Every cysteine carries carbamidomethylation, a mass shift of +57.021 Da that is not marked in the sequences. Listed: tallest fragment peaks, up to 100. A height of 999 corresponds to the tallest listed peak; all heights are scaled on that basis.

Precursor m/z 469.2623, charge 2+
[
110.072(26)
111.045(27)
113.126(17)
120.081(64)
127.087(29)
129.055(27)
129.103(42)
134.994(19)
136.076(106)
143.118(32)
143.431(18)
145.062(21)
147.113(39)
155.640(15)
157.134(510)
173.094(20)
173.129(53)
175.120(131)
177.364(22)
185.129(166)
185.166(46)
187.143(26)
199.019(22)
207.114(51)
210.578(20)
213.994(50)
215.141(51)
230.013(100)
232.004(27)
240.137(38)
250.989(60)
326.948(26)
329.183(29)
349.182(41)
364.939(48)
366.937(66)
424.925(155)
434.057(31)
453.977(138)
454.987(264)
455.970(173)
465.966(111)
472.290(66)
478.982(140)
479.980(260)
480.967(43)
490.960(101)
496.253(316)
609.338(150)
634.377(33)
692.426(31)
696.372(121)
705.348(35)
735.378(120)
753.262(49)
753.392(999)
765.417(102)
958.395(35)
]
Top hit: ALGSLFSSR (0.99)
Mods: none; Theoretical neutral mass: 936.5029 Da; Mass error: +7.6 ppm; Bonds covered: 6 of 8; Protein: Protein mono-ADP-ribosyltransferase PARP12 (PARP12, Q9H0J9); Order taken from the database: A1-L2
Peak annotations: 120.081: F immonium, 145.062: internal GS, 157.134: a(2), 175.120: y(1), 185.129: b(2), 329.183: b(4), 349.182: y(3), 496.253: y(4), 609.338: y(5), 696.372: y(6), 735.378: y(7)-H2O, 753.392: y(7)

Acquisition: The sample under study is from Homo sapiens. Note that fragmentation was by HCD.